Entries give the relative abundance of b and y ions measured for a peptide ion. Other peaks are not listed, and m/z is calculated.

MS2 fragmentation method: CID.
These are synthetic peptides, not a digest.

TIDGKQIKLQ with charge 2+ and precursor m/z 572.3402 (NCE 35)
(215.14,100) b2|(258.14,40) b5(2+)|
(260.16,270) y2|(315.20,30) y5(2+)|
(330.17,50) b3|(378.72,10) b7(2+)|
(379.25,40) y6(2+)|(387.19,60) b4|
(388.26,310) y3|(407.76,500) y7(2+)|
(442.76,120) b8(2+)|(465.27,649) y8(2+)|
(499.31,889) b9(2+)|(501.34,300) y4|
(515.28,180) b5|(521.82,50) y9(2+)|
(629.40,380) y5|(643.34,200) b6|
(756.43,999) b7|(757.49,280) y6|
(814.51,340) y7|(884.52,579) b8|
(929.54,380) y8|(997.60,659) b9

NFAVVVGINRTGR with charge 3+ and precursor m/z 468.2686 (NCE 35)
(175.12,10) y1|(245.15,10) y4(2+)|
(262.12,190) b2|(333.16,130) b3|
(358.71,20) y6(2+)|(387.22,90) y7(2+)|
(432.22,80) b4|(436.76,100) y8(2+)|
(486.29,300) y9(2+)|(531.29,20) b5|
(535.83,380) y10(2+)|(571.34,999) y11(2+)|
(630.36,10) b6|(644.88,40) y12(2+)

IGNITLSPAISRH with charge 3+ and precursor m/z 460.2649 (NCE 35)
(156.08,20) y1|(171.11,60) b2|
(200.11,30) y3(2+)|(256.65,10) y4(2+)|
(285.16,120) b3|(312.18,10) y2|
(340.70,280) y6(2+)|(384.21,190) y7(2+)|
(398.24,160) b4|(399.21,110) y3|
(440.75,210) y8(2+)|(491.28,999) y9(2+)|
(499.29,30) b5|(512.29,60) y4|
(547.82,200) y10(2+)|(583.33,30) y5|
(604.84,460) y11(2+)|(612.37,70) b6|
(633.35,500) y12(2+)|(680.38,100) y6|
(699.40,10) b7|(767.42,50) y7|
(867.49,20) b9

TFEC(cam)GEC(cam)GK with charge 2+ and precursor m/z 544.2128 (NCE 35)
(204.13,30) y2|(249.12,290) b2|
(364.16,120) y3|(378.17,90) b3|
(420.15,80) y7(2+)|(493.21,110) y4|
(550.23,100) y5|(710.26,400) y6|
(724.26,30) b6|(839.30,999) y7|
(884.29,30) b7|(941.31,10) b8

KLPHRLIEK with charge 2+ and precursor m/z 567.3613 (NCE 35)
(242.19,50) b2|(276.16,20) y2|
(389.24,20) y3|(398.25,40) y6(2+)|
(429.79,40) b7(2+)|(446.77,999) y7(2+)|
(476.30,20) b4|(494.31,170) b8(2+)|
(502.32,30) y4|(503.31,400) y8(2+)|
(632.40,10) b5|(658.42,40) y5|
(745.48,20) b6|(795.48,30) y6|
(858.57,70) b7|(892.54,450) y7|
(987.61,40) b8|(1005.62,50) y8

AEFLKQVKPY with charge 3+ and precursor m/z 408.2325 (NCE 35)
(201.09,100) b2|(279.13,20) y2|
(317.68,20) y5(2+)|(348.16,10) b3|
(381.73,30) y6(2+)|(438.27,60) y7(2+)|
(506.30,20) y4|(511.81,999) y8(2+)|
(576.33,60) y9(2+)|(634.36,10) y5

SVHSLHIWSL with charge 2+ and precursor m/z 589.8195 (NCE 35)
(187.11,20) b2|(219.13,120) y2|
(324.17,80) b3|(387.72,160) b7(2+)|
(405.21,180) y3|(411.20,30) b4|
(480.76,699) b8(2+)|(496.77,679) y8(2+)|
(518.30,40) y4|(524.28,999) b5|
(546.30,40) y9(2+)|(655.36,60) y5|
(661.34,170) b6|(768.44,20) y6|
(774.43,509) b7|(855.47,110) y7|
(960.51,230) b8|(992.53,50) y8|
(1047.54,20) b9

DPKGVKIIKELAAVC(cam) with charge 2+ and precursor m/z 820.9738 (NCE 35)
(278.12,10) y2|(497.27,20) b5|
(625.37,120) b6|(646.90,20) b12(2+)|
(682.42,60) b13(2+)|(714.93,70) y13(2+)|
(731.95,290) b14(2+)|(738.45,20) b7|
(763.46,999) y14(2+)|(790.41,40) y7|
(851.53,20) b8|(903.50,30) y8|
(979.63,10) b9|(1016.58,20) y9|
(1144.68,20) y10|(1221.76,20) b11|
(1292.79,20) b12|(1300.77,30) y12|
(1363.83,10) b13

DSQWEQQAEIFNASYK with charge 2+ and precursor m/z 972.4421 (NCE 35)
(310.18,50) y2|(331.12,30) b3|
(397.21,160) y3|(468.25,140) y4|
(517.20,130) b4|(582.29,370) y5|
(646.25,190) b5|(649.82,10) y11(2+)|
(714.34,10) y12(2+)|(729.36,999) y6|
(774.31,130) b6|(807.38,280) y13(2+)|
(842.44,509) y7|(871.41,160) y14(2+)|
(902.36,290) b7|(914.93,30) y15(2+)|
(1042.52,539) y9|(1102.44,280) b9|
(1170.58,340) y10|(1215.53,559) b10|
(1298.64,500) y11|(1362.60,240) b11|
(1427.68,320) y12|(1476.64,80) b12|
(1547.68,170) b13|(1613.76,130) y13|
(1634.71,70) b14|(1797.77,60) b15

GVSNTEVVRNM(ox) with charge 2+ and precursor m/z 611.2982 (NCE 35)
(244.13,10) b3|(280.10,170) y2|
(358.17,30) b4|(432.72,20) y7(2+)|
(436.20,999) y3|(459.22,90) b5|
(489.74,30) y8(2+)|(528.78,40) b10(2+)|
(533.25,320) y9(2+)|(535.27,529) y4|
(582.79,20) y10(2+)|(588.26,170) b6|
(634.33,390) y5|(687.33,200) b7|
(763.38,250) y6|(786.40,490) b8|
(864.42,120) y7|(942.50,440) b9|
(978.47,40) y8|(1056.54,90) b10|
(1065.50,40) y9